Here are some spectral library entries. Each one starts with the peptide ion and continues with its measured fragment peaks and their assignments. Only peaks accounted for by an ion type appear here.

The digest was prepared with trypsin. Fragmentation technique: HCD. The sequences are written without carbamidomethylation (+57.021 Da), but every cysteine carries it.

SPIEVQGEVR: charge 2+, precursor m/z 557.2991
mass=157.097 h=33 ion=a2; mass=175.119 h=11 ion=y1
mass=183.149 h=19 ion=internal-PI-CO; mass=185.092 h=32 ion=b2
mass=186.086 h=8 ion=internal-QG; mass=211.144 h=9 ion=internal-PI
mass=215.138 h=2 ion=internal-IE-CO; mass=243.133 h=5 ion=internal-IE
mass=257.160 h=2 ion=y2-NH3; mass=274.187 h=18 ion=y2
mass=280.166 h=10 ion=b3-H2O; mass=298.175 h=16 ion=b3
mass=340.186 h=9 ion=internal-PIE; mass=342.204 h=1 ion=internal-IEV
mass=399.225 h=2 ion=a4; mass=403.230 h=2 ion=y3
mass=409.205 h=2 ion=b4-H2O; mass=414.198 h=1 ion=internal-EVQG
mass=427.217 h=19 ion=b4; mass=439.255 h=2 ion=internal-PIEV
mass=443.225 h=2 ion=y4-NH3; mass=460.250 h=21 ion=y4
mass=498.294 h=2 ion=a5; mass=513.782 h=11 ion=y9^2
mass=526.283 h=2 ion=b5; mass=570.303 h=4 ion=y5-H2O
mass=571.283 h=11 ion=y5-NH3; mass=588.310 h=38 ion=y5
mass=687.378 h=59 ion=y6; mass=798.407 h=11 ion=y7-H2O
mass=799.400 h=8 ion=y7-NH3; mass=816.420 h=100 ion=y7
mass=912.483 h=2 ion=y8-NH3; mass=929.504 h=44 ion=y8
mass=1026.549 h=2 ion=y9
Probability correct: 99%

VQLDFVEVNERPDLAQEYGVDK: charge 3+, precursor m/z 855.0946
mass=147.113 h=11 ion=y1; mass=200.139 h=6 ion=a2
mass=211.108 h=35 ion=b2-NH3; mass=214.155 h=6 ion=internal-QL-CO
mass=228.134 h=100 ion=b2; mass=229.118 h=8 ion=internal-LD
mass=235.107 h=5 ion=internal-DF-CO; mass=242.150 h=5 ion=internal-QL
mass=244.129 h=6 ion=y2-H2O; mass=262.140 h=29 ion=y2
mass=263.103 h=9 ion=internal-DF; mass=341.218 h=11 ion=b3
mass=357.177 h=6 ion=internal-QLD; mass=361.209 h=7 ion=y3
mass=362.170 h=7 ion=internal-DFV; mass=376.186 h=15 ion=internal-LDF
mass=418.229 h=27 ion=y4; mass=435.188 h=6 ion=internal-YGVD
mass=456.245 h=8 ion=b4; mass=475.256 h=5 ion=internal-LDFV
mass=491.216 h=5 ion=internal-DFVE; mass=581.292 h=27 ion=y5
mass=710.337 h=10 ion=y6; mass=817.393 h=13 ion=y14^2
mass=866.930 h=21 ion=y15^2; mass=909.432 h=7 ion=y8
mass=922.442 h=6 ion=y16-H2O^2; mass=931.449 h=31 ion=y16^2
mass=980.984 h=33 ion=y17^2; mass=1022.519 h=15 ion=y9
mass=1054.518 h=33 ion=y18^2; mass=1055.019 h=50 ion=y18^2 M+1
mass=1112.032 h=40 ion=y19^2; mass=1159.569 h=5 ion=y20-H2O^2
mass=1160.053 h=6 ion=y20-NH3^2; mass=1168.575 h=69 ion=y20^2
mass=1224.089 h=10 ion=y21-NH3^2; mass=1234.599 h=15 ion=y11
mass=1633.771 h=7 ion=y14; mass=1715.832 h=6 ion=y15-NH3
Probability correct: 99%

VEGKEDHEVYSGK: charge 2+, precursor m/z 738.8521
mass=147.113 h=23 ion=y1; mass=186.124 h=55 ion=y2-H2O
mass=201.123 h=46 ion=a2; mass=204.134 h=47 ion=y2
mass=229.118 h=27 ion=b2; mass=273.155 h=7 ion=y3-H2O
mass=286.139 h=6 ion=b3; mass=291.166 h=86 ion=y3
mass=297.155 h=11 ion=internal-EGK-H2O; mass=315.165 h=8 ion=internal-EGK
mass=382.135 h=11 ion=internal-EDH; mass=414.234 h=4 ion=b4
mass=430.193 h=10 ion=internal-GKED; mass=454.230 h=60 ion=y4
mass=462.705 h=20 ion=b8^2; mass=481.204 h=6 ion=internal-DHEV
mass=511.179 h=7 ion=internal-EDHE; mass=512.240 h=9 ion=b9^2
mass=523.233 h=7 ion=y9-H2O^2; mass=525.268 h=9 ion=b5-H2O
mass=543.276 h=11 ion=b5; mass=553.297 h=30 ion=y5
mass=596.284 h=17 ion=y10^2; mass=615.793 h=8 ion=y11-H2O^2
mass=616.287 h=10 ion=y11-NH3^2; mass=624.796 h=100 ion=y11^2
mass=658.306 h=20 ion=b6; mass=680.311 h=31 ion=y12-H2O^2
mass=682.341 h=20 ion=y6; mass=689.319 h=38 ion=y12^2
mass=729.848 h=26 ion=parent-H2O^2; mass=767.368 h=7 ion=a7
mass=777.358 h=4 ion=b7-H2O; mass=795.362 h=38 ion=b7
mass=819.399 h=43 ion=y7; mass=896.407 h=7 ion=a8
mass=906.395 h=7 ion=b8-H2O; mass=924.403 h=29 ion=b8
mass=934.426 h=33 ion=y8; mass=1005.464 h=7 ion=b9-H2O
mass=1023.473 h=33 ion=b9; mass=1045.460 h=16 ion=y9-H2O
mass=1063.468 h=53 ion=y9; mass=1186.528 h=24 ion=b10
mass=1230.563 h=6 ion=y11-H2O; mass=1248.588 h=46 ion=y11
mass=1273.577 h=14 ion=b11; mass=1377.619 h=8 ion=y12
Probability correct: 99%

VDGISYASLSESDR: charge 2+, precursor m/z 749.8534
mass=143.118 h=10 ion=internal-GI-CO; mass=171.112 h=2 ion=internal-GI
mass=175.119 h=15 ion=y1; mass=187.108 h=6 ion=a2
mass=215.102 h=16 ion=b2; mass=223.108 h=4 ion=internal-SY-CO
mass=240.134 h=5 ion=internal-GIS-H2O; mass=251.103 h=2 ion=internal-SY
mass=258.144 h=7 ion=internal-GIS; mass=272.124 h=45 ion=b3
mass=286.141 h=5 ion=internal-DGI; mass=322.141 h=2 ion=internal-SYA
mass=357.213 h=17 ion=a4; mass=360.157 h=2 ion=y3-NH3
mass=373.173 h=5 ion=internal-DGIS; mass=377.181 h=7 ion=y3
mass=385.208 h=2 ion=b4; mass=454.229 h=2 ion=b5-H2O
mass=506.221 h=4 ion=y4; mass=593.252 h=21 ion=y5
mass=706.337 h=11 ion=b7; mass=741.338 h=2 ion=parent-NH3^2
mass=775.369 h=2 ion=b8-H2O; mass=793.369 h=41 ion=b8
mass=846.402 h=2 ion=y8-H2O; mass=847.387 h=2 ion=y8-NH3
mass=864.405 h=44 ion=y8; mass=1009.452 h=2 ion=y9-H2O
mass=1027.467 h=36 ion=y9; mass=1114.501 h=100 ion=y10
mass=1227.590 h=2 ion=y11; mass=1284.600 h=8 ion=y12
mass=1285.609 h=9 ion=y12 M+1; mass=1399.620 h=7 ion=y13
Probability correct: 99%